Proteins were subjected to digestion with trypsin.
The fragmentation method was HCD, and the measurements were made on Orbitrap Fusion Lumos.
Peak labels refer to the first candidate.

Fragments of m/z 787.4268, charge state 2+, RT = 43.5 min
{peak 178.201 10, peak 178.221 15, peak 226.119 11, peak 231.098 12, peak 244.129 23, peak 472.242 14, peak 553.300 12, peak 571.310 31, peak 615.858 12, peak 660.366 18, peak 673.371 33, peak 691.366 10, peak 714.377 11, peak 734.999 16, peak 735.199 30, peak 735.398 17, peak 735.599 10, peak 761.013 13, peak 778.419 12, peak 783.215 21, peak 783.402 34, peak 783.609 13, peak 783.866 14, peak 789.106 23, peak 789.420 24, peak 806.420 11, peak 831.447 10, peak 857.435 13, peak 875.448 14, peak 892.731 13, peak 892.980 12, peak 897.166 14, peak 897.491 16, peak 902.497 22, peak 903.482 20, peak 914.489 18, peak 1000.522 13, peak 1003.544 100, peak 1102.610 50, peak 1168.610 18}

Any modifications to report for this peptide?
No.

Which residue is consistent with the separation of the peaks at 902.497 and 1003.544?
Delta = 101.047; match: threonine (T) (residue mass 101.048).

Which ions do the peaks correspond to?
y5 660.366, y7 +LE 902.497, y8 +T 1003.544, y9 +V 1102.610, y10++ +K 615.858, y11++ +D 673.371, b4 472.242, b5 +V 571.310, b8 +TLE 914.489, b12++ 714.377, y2-H2O 244.129, b5-H2O 553.300, precursor-H2O++ 778.419

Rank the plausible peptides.
LDDKVTLEERLDK 99%

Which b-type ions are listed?
b4, b5, b8 and b12.

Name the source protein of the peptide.
Complement C3 (C3, H9EXI6), residues 1523 to 1535; the same sequence is also encoded elsewhere (other genes: 1).

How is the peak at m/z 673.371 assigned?
Peak at m/z 673.371, assigned y11++: the last 11 residues (DKVTLEERLDK), charge 2+.